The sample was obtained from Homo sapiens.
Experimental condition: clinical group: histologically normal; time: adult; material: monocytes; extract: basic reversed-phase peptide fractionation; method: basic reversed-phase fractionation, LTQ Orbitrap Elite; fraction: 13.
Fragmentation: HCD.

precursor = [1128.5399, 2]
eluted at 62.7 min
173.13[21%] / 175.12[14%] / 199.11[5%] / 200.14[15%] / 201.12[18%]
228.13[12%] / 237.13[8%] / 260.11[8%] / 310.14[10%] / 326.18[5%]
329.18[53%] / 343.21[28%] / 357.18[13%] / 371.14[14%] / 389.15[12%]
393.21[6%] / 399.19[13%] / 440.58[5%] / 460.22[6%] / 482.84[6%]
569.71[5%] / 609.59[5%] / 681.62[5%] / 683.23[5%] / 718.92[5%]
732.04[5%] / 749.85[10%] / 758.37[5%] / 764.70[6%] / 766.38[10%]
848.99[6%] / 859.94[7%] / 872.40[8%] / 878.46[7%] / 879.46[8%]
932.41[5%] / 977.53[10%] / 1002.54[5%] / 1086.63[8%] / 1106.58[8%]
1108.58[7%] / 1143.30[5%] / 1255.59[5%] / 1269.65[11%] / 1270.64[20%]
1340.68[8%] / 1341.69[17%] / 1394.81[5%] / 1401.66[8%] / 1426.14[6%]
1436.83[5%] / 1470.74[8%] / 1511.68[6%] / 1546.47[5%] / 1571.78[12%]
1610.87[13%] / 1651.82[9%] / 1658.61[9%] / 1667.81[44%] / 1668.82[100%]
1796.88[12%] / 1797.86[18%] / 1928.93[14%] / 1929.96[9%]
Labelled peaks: y1 at 175.12 | y3 at 343.21 | y7 at 878.46 | y8 at 977.53 | y9 at 1106.58 | y10 at 1269.65 | y11 at 1340.68 | y14 at 1667.81 | y15 at 1796.88 | b2 at 201.12 | b3 at 329.18 | b4 at 460.22 | y3-NH3 at 326.18 | a2 at 173.13 | internal QME-H2O at 371.14 | internal QME at 389.15 | internal PTEA at 399.19 | y7 isotope at 879.46
Matches:
* TVQMEPTEAYEVLC[+57.0215]YVPAR	secure
PTMs: carbamidomethylation on C14 | Monoisotopic mass: 2255.0602 Da | Error: +2.2 ppm | Matched intensity: 38% | Organism: Homo sapiens | Measured neutral mass: 2255.065 Da | Residues whose order the peaks leave open: T1-V2, P6-E8, L13-V16, P17-A18